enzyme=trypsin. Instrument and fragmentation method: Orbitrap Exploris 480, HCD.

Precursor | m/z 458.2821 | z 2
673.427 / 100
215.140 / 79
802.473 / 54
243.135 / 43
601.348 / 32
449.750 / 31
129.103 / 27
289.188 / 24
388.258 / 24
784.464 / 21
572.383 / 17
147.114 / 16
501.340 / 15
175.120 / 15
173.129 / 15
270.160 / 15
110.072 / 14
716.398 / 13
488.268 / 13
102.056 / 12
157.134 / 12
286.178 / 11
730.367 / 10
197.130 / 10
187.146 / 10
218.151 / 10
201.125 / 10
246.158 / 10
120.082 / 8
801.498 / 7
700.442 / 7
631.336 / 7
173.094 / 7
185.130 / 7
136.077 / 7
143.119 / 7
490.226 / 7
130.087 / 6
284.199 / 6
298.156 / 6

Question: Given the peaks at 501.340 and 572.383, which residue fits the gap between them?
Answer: Gap of 71.043 observed, consistent with residue mass 71.037 for alanine (A).

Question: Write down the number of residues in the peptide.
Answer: 9 residues.

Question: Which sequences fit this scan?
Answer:
- IETAIVAAK | confident

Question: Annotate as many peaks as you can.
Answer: 147.114 is y1+, 218.151 is y2+, 289.188 is y3+, 388.258 is y4+, 501.340 is y5+, 572.383 is y6+, 673.427 is y7+, 802.473 is y8+, 243.135 is b2+, 129.103 is y1-H2O+, 130.087 is y1-NH3+, 201.125 is y2-NH3+, 784.464 is y8-H2O+, 215.140 is a2+, 157.134 is AI-CO internal, 173.094 is TA internal, 185.130 is AI internal, 284.199 is AIV internal, 286.178 is TAI internal, 102.056 is immonium E

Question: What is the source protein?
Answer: Periplasmic [NiFe] hydrogenase large subunit (C3Y92_13770, A0A4V0YR16, Solidesulfovibrio carbinolicus), residues 430 to 438.

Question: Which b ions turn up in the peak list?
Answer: b2.